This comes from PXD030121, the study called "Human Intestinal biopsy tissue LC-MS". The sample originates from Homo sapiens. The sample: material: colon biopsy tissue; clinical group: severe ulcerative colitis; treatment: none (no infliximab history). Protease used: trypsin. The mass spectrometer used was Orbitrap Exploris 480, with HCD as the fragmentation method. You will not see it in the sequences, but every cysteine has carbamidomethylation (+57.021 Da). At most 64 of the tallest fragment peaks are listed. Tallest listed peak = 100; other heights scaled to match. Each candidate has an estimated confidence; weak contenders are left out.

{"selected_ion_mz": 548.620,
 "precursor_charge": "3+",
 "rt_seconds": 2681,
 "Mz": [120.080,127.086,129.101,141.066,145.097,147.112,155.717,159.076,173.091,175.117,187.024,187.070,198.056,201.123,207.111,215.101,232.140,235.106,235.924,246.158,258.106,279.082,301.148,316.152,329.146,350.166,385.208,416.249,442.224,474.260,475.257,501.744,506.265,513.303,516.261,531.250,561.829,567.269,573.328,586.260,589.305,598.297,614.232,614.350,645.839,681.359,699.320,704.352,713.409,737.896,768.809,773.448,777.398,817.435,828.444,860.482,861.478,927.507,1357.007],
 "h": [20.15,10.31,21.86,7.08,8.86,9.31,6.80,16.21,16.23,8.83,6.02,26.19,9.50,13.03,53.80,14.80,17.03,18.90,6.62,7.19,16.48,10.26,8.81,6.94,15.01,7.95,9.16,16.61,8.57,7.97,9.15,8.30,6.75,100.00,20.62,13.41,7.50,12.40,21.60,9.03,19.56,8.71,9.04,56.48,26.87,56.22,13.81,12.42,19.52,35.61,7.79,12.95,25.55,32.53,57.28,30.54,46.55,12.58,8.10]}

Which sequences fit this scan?
1. ADAASSLTVDVTPPTAK (0.99)

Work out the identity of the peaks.
129.101 is y1-18, 147.112 is y1, 159.076 is a2, 187.070 is b2, 201.123 is y2-17, 258.106 is b3, 301.148 is a4, 316.152 is internal TVD, 329.146 is b4, 416.249 is y4, 506.265 is y10-17^2, 513.303 is y5, 614.350 is y6, 699.320 is b8-18, 713.409 is y7, 828.444 is y8, 927.507 is y9

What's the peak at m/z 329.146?
The ion observed at m/z 329.146 is b4. It represents the first 4 residues (ADAA), charge 1+.

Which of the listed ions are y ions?
y1, y4, y5, y6, y7, y8 and y9.